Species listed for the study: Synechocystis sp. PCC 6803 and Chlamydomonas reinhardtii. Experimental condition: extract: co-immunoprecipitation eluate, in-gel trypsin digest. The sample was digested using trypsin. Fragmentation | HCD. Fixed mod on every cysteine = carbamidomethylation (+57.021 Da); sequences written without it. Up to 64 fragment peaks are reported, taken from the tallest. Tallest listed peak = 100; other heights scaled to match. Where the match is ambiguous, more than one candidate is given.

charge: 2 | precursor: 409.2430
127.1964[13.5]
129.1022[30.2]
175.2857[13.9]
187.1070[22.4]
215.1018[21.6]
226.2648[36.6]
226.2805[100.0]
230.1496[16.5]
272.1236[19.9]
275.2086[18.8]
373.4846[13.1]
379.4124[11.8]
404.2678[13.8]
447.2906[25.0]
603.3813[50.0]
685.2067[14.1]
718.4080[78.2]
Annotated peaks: 718.41: y(7) | 603.38: y(6) | 129.10: y(1)-H2O | 447.29: y(4) | 187.11: a(2) | 215.10: b(2) | 272.12: b(3) | 275.21: y(2) | 230.15: internal TK
First choice: VDGVATKK (99%)
Precursor mass error: +1.1 ppm
Intensity explained: 57%
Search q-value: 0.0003
Source protein: Uncharacterized protein (CHLRE_10g459250v5, A8I0Y2)
Protein's organism: Chlamydomonas reinhardtii
Order not shown by the fragments: A5-T6